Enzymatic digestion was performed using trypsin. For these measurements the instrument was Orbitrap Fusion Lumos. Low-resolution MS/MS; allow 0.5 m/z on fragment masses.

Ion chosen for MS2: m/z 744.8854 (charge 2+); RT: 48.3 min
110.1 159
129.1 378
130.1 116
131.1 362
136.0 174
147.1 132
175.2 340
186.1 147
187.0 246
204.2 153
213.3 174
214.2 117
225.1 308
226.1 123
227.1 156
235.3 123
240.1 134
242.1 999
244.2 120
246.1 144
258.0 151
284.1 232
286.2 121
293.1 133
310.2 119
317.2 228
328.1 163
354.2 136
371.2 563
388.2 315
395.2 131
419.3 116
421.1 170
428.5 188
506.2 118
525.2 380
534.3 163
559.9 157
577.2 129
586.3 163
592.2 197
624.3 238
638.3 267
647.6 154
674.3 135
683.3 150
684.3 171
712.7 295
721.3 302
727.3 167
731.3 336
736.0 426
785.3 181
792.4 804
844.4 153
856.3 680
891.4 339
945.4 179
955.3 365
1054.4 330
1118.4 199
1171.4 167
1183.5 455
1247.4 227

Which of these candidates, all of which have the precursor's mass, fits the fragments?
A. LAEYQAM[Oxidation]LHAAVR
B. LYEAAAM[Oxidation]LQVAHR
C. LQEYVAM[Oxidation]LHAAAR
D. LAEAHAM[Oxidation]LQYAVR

Answer: C

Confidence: 0.99
Peak assignments:
110.1	imm. H
136.0	imm. Y
175.2	y1
225.1	b2-NH3
242.1	b2
246.1	y2
317.2	y3
354.2	b3-NH3
371.2	b3
388.2	y4
506.2	a4
525.2	y5
534.3	b4
559.9	y10(2+)
624.3	y11(2+)
638.3	y6
736.0	prec-H2O(2+)
785.3	y7
856.3	y8
955.3	y9
1118.4	y10
1247.4	y11